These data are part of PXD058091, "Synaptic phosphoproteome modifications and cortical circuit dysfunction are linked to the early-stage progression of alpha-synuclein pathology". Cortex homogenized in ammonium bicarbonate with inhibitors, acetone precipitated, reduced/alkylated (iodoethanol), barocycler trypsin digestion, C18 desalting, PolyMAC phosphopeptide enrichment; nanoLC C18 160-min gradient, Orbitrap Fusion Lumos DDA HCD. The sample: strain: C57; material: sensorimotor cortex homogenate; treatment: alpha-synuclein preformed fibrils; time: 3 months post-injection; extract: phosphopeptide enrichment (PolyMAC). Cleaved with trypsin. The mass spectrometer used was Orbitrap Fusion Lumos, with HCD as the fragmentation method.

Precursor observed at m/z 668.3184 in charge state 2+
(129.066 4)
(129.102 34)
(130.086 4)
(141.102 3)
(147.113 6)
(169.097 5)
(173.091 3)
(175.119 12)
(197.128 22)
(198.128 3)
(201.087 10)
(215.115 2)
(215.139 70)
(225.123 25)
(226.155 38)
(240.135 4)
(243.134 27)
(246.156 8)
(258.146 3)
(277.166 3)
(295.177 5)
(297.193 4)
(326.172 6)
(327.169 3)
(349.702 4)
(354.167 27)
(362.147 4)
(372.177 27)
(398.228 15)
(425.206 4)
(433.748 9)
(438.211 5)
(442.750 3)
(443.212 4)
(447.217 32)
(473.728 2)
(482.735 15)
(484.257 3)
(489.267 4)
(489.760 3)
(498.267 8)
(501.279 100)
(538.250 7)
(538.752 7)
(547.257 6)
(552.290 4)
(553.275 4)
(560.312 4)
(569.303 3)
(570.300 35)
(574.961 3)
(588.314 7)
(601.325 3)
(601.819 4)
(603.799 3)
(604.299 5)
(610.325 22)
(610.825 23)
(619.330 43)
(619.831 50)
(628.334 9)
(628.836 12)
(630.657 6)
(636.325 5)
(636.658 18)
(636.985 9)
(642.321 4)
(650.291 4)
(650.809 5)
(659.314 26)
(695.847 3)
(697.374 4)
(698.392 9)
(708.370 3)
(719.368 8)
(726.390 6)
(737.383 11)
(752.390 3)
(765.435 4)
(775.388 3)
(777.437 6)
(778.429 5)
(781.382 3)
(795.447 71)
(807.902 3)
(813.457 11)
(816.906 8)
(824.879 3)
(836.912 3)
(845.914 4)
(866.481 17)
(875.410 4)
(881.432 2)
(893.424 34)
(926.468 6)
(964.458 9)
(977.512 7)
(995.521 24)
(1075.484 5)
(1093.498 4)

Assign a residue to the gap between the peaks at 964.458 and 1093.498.
With a residue mass of 129.043, glutamate (E) matches the gap of 129.040.

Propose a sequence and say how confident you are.
* EIEAPKS[+79.9663]PGTAR (99%)

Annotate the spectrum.
internal-AP-28	141.102
internal-AP	169.097
internal-TA	173.091
y1	175.119
internal-EA	201.087
a2	215.139
b2-18	225.123
internal-PK	226.155
b2	243.134
y2	246.156
internal-APK	297.193
b6-17^2	326.172
internal-PGTA	327.169
y7-98^2	349.702
b3-18	354.167
b3	372.177
y8-98^2	398.228
b4-18	425.206
y9-98^2	433.748
y8-18^2	438.211
b4	443.212
y8^2	447.217
y9-18^2	473.728
y9^2	482.735
y5-17	484.257
y10-98^2	498.267
y5	501.279
y10-18^2	538.250
y10-18^2 13C	538.752
y10^2	547.257
y6-98	570.300
y11^2	603.799
prec-98^2	619.330
prec-98^2 13C	619.831
prec-18^2	659.314
y7-98	698.392
b7-98	737.383
y8-98	795.447
y9-98	866.481
y8-18	875.410
y8	893.424
y9	964.458
y10-98	995.521
y10	1093.498

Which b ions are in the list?
b2, b3 and b4.

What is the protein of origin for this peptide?
Synaptojanin-1 (Synj1, Q8CHC4), residues 1154 to 1165.

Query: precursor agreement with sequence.
m/z calculated: 668.3188. Resulting error: -0.7 ppm.